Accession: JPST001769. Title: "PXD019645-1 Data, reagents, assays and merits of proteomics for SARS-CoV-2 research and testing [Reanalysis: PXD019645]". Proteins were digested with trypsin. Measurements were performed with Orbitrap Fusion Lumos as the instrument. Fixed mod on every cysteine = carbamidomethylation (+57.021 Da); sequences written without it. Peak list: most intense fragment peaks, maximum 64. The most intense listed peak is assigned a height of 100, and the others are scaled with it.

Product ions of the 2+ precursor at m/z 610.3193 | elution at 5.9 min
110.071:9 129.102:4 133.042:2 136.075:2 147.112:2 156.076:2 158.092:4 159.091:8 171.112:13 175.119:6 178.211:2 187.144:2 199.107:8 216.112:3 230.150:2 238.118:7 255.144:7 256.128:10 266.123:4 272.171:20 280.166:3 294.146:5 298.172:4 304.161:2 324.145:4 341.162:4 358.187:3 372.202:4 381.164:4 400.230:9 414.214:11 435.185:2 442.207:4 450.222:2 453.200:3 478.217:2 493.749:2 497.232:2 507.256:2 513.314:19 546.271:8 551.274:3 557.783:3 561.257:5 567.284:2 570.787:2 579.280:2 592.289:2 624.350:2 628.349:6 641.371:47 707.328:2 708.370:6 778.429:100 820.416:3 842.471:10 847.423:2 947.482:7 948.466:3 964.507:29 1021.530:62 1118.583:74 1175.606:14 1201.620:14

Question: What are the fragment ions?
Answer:
m/z 778.429: y6
m/z 1118.583: y9
m/z 1021.530: y8
m/z 641.371: y5
m/z 964.507: y7
m/z 272.171: y2
m/z 513.314: y4
m/z 171.112: a2
m/z 414.214: a4
m/z 256.128: b3
m/z 400.230: y3
m/z 110.071: Imm-H
m/z 199.107: b2
m/z 159.091: Imm-W
m/z 947.482: y7-NH3
m/z 238.118: b3-H2O
m/z 255.144: y2-NH3
m/z 175.119: y1
m/z 561.257: b5-H2O
m/z 381.164: int. GWH
m/z 324.145: int. WH
m/z 266.123: int. HQ
m/z 341.162: int. PGW
m/z 442.207: b4
m/z 158.092: y1-NH3
m/z 948.466: b8
m/z 707.328: b6
m/z 624.350: y5-NH3
m/z 478.217: int. PGWH

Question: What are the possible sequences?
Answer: TPGWHQLQPR
Confidence: firm, 99%

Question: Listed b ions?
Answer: b2, b3, b4, b6 and b8.